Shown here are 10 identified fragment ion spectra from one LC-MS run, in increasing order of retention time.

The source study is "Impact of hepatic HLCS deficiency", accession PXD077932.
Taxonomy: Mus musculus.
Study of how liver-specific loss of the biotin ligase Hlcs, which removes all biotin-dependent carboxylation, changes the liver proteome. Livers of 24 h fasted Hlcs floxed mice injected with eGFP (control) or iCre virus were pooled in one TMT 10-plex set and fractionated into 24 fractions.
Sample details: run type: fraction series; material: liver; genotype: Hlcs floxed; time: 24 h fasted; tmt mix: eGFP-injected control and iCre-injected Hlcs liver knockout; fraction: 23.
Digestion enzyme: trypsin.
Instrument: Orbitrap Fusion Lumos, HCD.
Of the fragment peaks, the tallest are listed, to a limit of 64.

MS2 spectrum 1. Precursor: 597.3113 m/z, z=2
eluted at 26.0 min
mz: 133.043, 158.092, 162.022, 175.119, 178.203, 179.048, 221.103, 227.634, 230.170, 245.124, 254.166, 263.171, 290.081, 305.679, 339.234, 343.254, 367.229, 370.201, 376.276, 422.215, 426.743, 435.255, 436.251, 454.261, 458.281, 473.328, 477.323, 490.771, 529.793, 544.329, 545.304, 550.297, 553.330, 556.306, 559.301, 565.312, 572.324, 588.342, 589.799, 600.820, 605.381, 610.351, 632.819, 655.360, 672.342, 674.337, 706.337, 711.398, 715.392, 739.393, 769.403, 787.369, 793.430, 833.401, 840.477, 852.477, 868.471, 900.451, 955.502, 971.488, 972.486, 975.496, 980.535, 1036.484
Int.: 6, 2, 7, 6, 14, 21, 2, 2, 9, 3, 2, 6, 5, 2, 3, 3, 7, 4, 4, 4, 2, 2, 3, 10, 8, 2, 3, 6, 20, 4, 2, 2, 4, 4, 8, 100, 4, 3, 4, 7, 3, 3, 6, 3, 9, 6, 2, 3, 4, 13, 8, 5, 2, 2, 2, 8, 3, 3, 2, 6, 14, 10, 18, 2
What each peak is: y1-NH3 at 158.09, y1 at 175.12, whole tag at 230.17, y2-NH3 at 245.12, b1 at 343.25, b2 at 458.28, a3 at 544.33, parent-CH4SO^2+ at 565.31, b3 at 572.32, b4-CH4SO at 655.36, y6-CH4SO at 672.34, b5-CH4SO at 769.40, y7-CH4SO at 787.37, b5 at 833.40, b6-CH4SO at 868.47, b7-CH4SO at 955.50
Match: [+229.1629]-LDNM[+15.9949]NVSR, 0.90
Formula: C45[13C]4H85N14[15N]O17S | Intensity explained: 38% | Bonds covered: 5 of 7

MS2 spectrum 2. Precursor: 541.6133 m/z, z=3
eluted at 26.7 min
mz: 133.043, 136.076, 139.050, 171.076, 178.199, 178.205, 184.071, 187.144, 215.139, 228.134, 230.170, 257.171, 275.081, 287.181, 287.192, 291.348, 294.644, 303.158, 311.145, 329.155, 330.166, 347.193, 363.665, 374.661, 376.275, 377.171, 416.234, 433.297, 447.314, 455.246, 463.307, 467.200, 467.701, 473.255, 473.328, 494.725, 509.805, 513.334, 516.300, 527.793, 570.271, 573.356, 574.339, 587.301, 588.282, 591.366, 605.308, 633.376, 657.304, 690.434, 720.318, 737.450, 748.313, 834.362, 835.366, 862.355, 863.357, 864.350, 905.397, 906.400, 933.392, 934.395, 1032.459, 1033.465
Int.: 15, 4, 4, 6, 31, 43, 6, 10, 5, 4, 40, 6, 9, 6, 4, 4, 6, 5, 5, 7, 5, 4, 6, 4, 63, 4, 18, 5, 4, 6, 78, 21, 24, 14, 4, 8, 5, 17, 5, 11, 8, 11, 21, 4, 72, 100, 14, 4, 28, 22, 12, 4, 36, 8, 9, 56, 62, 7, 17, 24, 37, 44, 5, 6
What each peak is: imm. C(cam) at 133.04, internal VQ at 228.13, whole tag at 230.17, internal C[+57.0215]N at 275.08, y3-H2O^2+ at 287.18, b1 at 287.19, y1 at 376.28, b2 at 416.23, b3-H2O at 455.25, y2 at 463.31, b3 at 473.26, b4-H2O at 570.27, y3-H2O at 573.36, y3-NH3 at 574.34, b4 at 588.28, y3 at 591.37, y4 at 690.43, a5 at 720.32, b5 at 748.31, a6 at 834.36, b6 at 862.36, a7 at 905.40, b7 at 933.39, b7 13C at 934.40, b8 at 1032.46, b8 13C at 1033.47
Match: [+229.1629]-GEGDC[+57.0215]NAVQSK[+229.1629], 0.99
Formula: C60[13C]8H113N17[15N]2O24S | Intensity explained: 63% | Bonds covered: 10 of 10

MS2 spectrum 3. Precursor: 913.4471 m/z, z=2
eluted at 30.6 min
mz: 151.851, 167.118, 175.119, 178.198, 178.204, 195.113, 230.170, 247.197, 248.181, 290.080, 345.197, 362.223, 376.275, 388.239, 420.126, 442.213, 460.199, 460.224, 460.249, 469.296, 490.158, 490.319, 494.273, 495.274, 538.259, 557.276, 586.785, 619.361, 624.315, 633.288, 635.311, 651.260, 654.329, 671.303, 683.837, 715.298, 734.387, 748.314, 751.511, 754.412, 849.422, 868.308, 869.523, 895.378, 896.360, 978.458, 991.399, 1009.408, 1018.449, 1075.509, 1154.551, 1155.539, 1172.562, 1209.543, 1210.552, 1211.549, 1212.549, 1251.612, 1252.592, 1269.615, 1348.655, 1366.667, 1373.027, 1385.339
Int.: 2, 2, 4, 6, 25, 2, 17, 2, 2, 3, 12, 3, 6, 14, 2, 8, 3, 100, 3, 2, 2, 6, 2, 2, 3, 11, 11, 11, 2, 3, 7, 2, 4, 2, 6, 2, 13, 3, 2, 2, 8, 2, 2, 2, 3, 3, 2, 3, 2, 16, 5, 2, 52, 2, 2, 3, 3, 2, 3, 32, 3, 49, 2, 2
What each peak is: internal PP-CO at 167.12, internal PP at 195.11, whole tag at 230.17, b1 at 345.20, y1 at 376.28, b2-H2O at 442.21, b2 at 460.22, y2 at 490.32, y7^2+ at 538.26, b3 at 557.28, y8^2+ at 586.79, y3 at 619.36, internal PPPPED at 633.29, y9^2+ at 635.31, internal PPPEDD at 651.26, b4 at 654.33, y10^2+ at 683.84, y4 at 734.39, y5 at 849.42, y6 at 978.46, y7 at 1075.51, y8-H2O at 1154.55, y8-NH3 at 1155.54, y8 at 1172.56, y9-H2O at 1251.61, y9-NH3 at 1252.59, y9 at 1269.62, y10-H2O at 1348.66, y10 at 1366.67
Match: [+229.1629]-DDPPPPEDDENK[+229.1629], 0.99
Formula: C72[13C]8H122N16[15N]2O30 | Intensity explained: 78% | Bonds covered: 11 of 11

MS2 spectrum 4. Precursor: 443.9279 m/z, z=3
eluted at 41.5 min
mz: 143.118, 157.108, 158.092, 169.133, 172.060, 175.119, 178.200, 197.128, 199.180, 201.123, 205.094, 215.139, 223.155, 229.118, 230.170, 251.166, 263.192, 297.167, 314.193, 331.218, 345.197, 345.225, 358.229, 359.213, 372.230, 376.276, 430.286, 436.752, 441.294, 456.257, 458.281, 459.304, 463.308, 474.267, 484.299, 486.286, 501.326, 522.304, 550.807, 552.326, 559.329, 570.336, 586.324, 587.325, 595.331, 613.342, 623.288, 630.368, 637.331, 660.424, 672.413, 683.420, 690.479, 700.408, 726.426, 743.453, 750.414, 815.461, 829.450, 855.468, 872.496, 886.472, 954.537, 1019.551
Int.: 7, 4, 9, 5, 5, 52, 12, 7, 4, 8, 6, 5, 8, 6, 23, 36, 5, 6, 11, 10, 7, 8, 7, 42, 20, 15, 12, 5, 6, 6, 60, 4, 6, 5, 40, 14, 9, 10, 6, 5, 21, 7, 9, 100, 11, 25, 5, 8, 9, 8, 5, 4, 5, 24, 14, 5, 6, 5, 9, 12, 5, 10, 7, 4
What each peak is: y1-H2O at 157.11, y1-NH3 at 158.09, y1 at 175.12, internal VE-CO at 201.12, internal VE at 229.12, whole tag at 230.17, y4^2+ at 251.17, y2-NH3 at 314.19, y2 at 331.22, b1 at 359.21, y6^2+ at 372.23, a2 at 430.29, y7^2+ at 436.75, internal EGIR at 456.26, b2 at 458.28, y4-NH3 at 484.30, y8^2+ at 486.29, y4 at 501.33, a3 at 559.33, b3 at 587.33, y5-NH3 at 613.34, y5 at 630.37, a4 at 672.41, b4 at 700.41, y6-NH3 at 726.43, y6 at 743.45, b5 at 829.45, y7-NH3 at 855.47, y7 at 872.50, b6 at 886.47, y8-NH3 at 954.54
Match: [+229.1629]-EVELEGIRR, 0.99
Formula: C54[13C]4H101N16[15N]O18 | Intensity explained: 73% | Bonds covered: 8 of 8

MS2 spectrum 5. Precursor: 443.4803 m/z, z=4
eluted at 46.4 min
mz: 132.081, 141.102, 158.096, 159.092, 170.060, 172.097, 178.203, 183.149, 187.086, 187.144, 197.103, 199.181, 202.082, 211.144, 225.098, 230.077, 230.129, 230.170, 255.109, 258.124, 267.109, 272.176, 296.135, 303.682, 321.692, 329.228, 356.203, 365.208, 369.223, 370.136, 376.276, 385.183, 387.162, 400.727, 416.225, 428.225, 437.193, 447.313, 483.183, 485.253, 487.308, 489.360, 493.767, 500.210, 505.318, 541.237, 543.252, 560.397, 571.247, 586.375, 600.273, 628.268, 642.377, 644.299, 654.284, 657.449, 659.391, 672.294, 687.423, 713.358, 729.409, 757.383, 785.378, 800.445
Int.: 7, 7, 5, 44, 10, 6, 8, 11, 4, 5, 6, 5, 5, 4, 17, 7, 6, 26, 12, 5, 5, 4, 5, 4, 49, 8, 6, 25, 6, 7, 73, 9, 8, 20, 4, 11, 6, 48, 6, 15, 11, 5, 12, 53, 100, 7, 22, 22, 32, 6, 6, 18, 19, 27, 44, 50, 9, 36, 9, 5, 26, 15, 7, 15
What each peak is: imm. W at 159.09, internal SH-CO at 197.10, internal SH at 225.10, internal WA-CO at 230.13, whole tag at 230.17, internal WA at 258.12, internal HE at 267.11, internal ASH at 296.14, y3^2+ at 321.69, y4-H2O^2+ at 356.20, y4^2+ at 365.21, y1 at 376.28, b3 at 385.18, internal DRD at 387.16, y5^2+ at 400.73, b4-NH3 at 483.18, y6-NH3^2+ at 485.25, y2-H2O at 487.31, y6^2+ at 493.77, b4 at 500.21, y2 at 505.32, a5 at 543.25, b5 at 571.25, y3 at 642.38, a6 at 644.30, b6-H2O at 654.28, b6 at 672.29, y4 at 729.41, a7 at 757.38, b7 at 785.38, y5 at 800.45
Match: [+42.0106]-ADRDATLWASHEK[+229.1629], 0.99
Formula: C74[13C]4H120N21[15N]O25 | Intensity explained: 69% | Bonds covered: 10 of 12

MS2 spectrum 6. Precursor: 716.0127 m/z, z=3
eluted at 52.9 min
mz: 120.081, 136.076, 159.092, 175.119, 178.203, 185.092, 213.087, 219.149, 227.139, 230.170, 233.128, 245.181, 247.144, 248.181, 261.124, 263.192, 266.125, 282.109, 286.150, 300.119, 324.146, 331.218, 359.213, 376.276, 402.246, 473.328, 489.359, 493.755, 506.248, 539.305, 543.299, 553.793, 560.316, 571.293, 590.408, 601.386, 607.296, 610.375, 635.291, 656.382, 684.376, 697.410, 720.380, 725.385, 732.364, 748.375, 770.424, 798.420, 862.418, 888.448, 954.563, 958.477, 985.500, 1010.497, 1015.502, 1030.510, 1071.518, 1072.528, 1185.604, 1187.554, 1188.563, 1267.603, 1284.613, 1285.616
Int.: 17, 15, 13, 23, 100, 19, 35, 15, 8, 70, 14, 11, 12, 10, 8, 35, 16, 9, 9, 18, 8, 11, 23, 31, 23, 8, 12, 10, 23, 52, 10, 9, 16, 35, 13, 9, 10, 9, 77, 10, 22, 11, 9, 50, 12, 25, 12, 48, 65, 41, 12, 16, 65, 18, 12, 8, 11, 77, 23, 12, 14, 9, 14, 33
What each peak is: imm. Y at 136.08, imm. W at 159.09, y1 at 175.12, internal SP at 185.09, internal PD at 213.09, whole tag at 230.17, internal PY-CO at 233.13, internal PY at 261.12, internal HQ at 266.13, internal PDS-H2O at 282.11, internal PDS at 300.12, internal WH at 324.15, a1 at 331.22, b1 at 359.21, y3 at 402.25, b2 at 506.25, y4 at 539.31, b3-CH4SO at 571.29, a3 at 607.30, b3 at 635.29, b4-CH4SO at 684.38, a4 at 720.38, y5 at 725.39, b4 at 748.38, b5-CH4SO at 798.42, b5 at 862.42, y6 at 888.45, y7 at 985.50, b7-CH4SO at 1010.50, y8 at 1072.53, y9 at 1187.55, y9 13C at 1188.56, y10 at 1284.61
Match: [+229.1629]-EM[+15.9949]ELNPDSPYWHQVR, 0.99
Formula: C92[13C]4H141N24[15N]O29S | Intensity explained: 65% | Bonds covered: 13 of 14

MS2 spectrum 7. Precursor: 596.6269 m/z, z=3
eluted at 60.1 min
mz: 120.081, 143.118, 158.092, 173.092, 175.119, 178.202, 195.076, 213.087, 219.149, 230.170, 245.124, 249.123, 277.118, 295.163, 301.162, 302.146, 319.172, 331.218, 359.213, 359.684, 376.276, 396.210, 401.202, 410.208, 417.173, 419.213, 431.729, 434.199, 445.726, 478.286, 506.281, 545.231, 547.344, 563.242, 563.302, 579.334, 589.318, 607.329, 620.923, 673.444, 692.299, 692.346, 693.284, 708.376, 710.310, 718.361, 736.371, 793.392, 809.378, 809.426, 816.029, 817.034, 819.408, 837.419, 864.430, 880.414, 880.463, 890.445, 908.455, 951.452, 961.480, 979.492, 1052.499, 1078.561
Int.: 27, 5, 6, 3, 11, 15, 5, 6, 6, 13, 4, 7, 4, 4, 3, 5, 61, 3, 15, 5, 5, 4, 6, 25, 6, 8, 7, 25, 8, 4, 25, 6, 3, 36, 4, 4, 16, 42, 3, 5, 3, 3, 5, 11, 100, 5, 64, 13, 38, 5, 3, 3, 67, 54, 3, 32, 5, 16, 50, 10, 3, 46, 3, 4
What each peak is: imm. F at 120.08, y1-NH3 at 158.09, internal TA at 173.09, y1 at 175.12, whole tag at 230.17, y2-NH3 at 245.12, internal FT at 249.12, internal FE at 277.12, y3-H2O at 301.16, y3-NH3 at 302.15, y3 at 319.17, a1 at 331.22, b1 at 359.21, y4-NH3 at 417.17, y4 at 434.20, a2 at 478.29, b2 at 506.28, y5-H2O at 545.23, y5 at 563.24, a3 at 579.33, b3-H2O at 589.32, b3 at 607.33, y6-H2O at 692.30, y6-NH3 at 693.28, a4 at 708.38, y6 at 710.31, b4-H2O at 718.36, b4 at 736.37, y7 at 809.38, a5 at 809.43, b5-H2O at 819.41, b5 at 837.42, y8 at 880.41, a6 at 880.46, b6-H2O at 890.45, b6 at 908.46, y9 at 951.45, b7-H2O at 961.48, b7 at 979.49, y10 at 1052.50, b8 at 1078.56
Match: [+229.1629]-EFTETAAVFEDGSR, 0.99
Formula: C75[13C]4H119N18[15N]O28 | Intensity explained: 85% | Bonds covered: 12 of 13

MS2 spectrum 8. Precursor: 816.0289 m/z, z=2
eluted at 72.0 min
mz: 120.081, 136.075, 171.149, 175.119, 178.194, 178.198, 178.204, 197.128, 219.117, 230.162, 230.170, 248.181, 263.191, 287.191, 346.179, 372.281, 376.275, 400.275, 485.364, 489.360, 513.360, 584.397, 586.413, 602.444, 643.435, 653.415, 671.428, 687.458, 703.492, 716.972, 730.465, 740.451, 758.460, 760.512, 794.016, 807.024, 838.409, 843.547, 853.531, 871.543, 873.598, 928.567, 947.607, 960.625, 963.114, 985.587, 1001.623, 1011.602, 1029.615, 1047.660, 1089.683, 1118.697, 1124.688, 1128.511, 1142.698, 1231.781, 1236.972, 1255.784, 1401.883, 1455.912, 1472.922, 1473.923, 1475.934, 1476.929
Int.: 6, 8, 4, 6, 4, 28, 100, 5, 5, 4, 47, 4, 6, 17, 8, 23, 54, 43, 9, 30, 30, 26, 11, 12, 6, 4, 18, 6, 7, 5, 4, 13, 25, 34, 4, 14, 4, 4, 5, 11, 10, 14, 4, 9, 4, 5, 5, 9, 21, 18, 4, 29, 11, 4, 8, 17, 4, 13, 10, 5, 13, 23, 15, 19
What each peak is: whole tag at 230.17, b1 at 287.19, a2 at 372.28, y1 at 376.28, b2 at 400.28, a3 at 485.36, y2 at 489.36, b3 at 513.36, b4 at 584.40, y3 at 602.44, a5 at 643.44, b5-H2O at 653.42, b5 at 671.43, y4 at 703.49, a6 at 730.47, b6-H2O at 740.45, b6 at 758.46, y5 at 760.51, parent-H2O^2+ at 807.02, a7 at 843.55, b7-H2O at 853.53, b7 at 871.54, y6 at 873.60, b8 at 928.57, y7 at 960.63, a9 at 1001.62, b9-H2O at 1011.60, b9 at 1029.62, y8 at 1047.66, y9 at 1118.70, b10-H2O at 1124.69, b10 at 1142.70, y10 at 1231.78, b11 at 1255.78
Match: [+229.1629]-GIIASSIGTILK[+229.1629], 0.99
Formula: C69[13C]8H137N15[15N]2O20 | Intensity explained: 65% | Bonds covered: 11 of 11

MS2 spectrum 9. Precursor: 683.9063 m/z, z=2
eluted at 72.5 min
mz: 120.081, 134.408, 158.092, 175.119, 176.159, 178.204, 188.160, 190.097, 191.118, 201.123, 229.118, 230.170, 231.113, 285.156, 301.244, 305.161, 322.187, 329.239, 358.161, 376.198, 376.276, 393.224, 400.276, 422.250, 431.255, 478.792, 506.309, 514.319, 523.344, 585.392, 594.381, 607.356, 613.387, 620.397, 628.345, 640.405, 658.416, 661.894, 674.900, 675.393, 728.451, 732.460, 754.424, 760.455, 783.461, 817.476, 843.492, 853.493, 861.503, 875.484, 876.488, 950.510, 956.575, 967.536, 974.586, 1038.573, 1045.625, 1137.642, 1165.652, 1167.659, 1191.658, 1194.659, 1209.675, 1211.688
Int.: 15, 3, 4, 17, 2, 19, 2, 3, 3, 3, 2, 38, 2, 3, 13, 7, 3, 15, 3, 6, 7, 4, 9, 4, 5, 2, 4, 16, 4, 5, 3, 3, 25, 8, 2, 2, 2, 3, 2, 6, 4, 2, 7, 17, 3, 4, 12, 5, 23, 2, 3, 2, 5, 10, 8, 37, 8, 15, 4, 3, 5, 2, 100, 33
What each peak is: imm. F at 120.08, y1-NH3 at 158.09, y1 at 175.12, whole tag at 230.17, internal ANV at 285.16, a1 at 301.24, y2-NH3 at 305.16, y2 at 322.19, b1 at 329.24, y3-NH3 at 376.20, y3 at 393.22, b2 at 400.28, y4 at 506.31, b3 at 514.32, a4 at 585.39, y5 at 607.36, b4 at 613.39, parent-H2O^2+ at 674.90, parent-NH3^2+ at 675.39, a5 at 732.46, y6 at 754.42, b5 at 760.46, b6-H2O at 843.49, y7 at 853.49, b6 at 861.50, y8-NH3 at 950.51, b7-H2O at 956.58, y8 at 967.54, b7 at 974.59, y9 at 1038.57, b8 at 1045.63
Match: [+229.1629]-VANVFTLAFR, 0.99
Formula: C62[13C]4H104N15[15N]O15 | Intensity explained: 56% | Bonds covered: 9 of 9

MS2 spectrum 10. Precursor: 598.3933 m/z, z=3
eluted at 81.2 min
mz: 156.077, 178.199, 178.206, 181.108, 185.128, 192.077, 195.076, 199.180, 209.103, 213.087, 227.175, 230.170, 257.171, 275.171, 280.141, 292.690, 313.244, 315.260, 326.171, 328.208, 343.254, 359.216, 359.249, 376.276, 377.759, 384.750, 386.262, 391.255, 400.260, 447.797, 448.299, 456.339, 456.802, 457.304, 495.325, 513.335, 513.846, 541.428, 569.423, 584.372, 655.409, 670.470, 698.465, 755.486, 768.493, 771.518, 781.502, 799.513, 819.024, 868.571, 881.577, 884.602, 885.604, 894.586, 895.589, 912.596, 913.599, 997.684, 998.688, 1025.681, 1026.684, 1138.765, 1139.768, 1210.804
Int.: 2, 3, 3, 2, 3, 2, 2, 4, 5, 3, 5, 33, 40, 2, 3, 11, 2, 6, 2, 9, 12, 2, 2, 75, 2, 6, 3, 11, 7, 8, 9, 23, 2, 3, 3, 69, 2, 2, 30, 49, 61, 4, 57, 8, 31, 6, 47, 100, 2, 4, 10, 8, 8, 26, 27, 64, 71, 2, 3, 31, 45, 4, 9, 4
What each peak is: internal AH-CO at 181.11, internal LA at 185.13, internal LL-CO at 199.18, internal AH at 209.10, internal LL at 227.18, whole tag at 230.17, y2^2+ at 257.17, internal AAH at 280.14, y3^2+ at 292.69, a1 at 315.26, y4^2+ at 328.21, b1 at 343.25, y1-NH3 at 359.25, y1 at 376.28, y5^2+ at 384.75, b2 at 456.34, y2-H2O at 495.33, y2 at 513.34, a3 at 541.43, b3 at 569.42, y3 at 584.37, y4 at 655.41, a4 at 670.47, b4 at 698.47, y5 at 768.49, a5 at 771.52, b5-H2O at 781.50, b5 at 799.51, y6 at 881.58, a6 at 884.60, a6 13C at 885.60, b6-H2O at 894.59, b6-H2O 13C at 895.59, b6 at 912.60, b6 13C at 913.60, a7 at 997.68, b7 at 1025.68, b8 at 1138.77
Match: [+229.1629]-ILLETLLLAAHK[+229.1629], 0.99
Formula: C79[13C]8H151N17[15N]2O20 | Intensity explained: 86% | Bonds covered: 11 of 11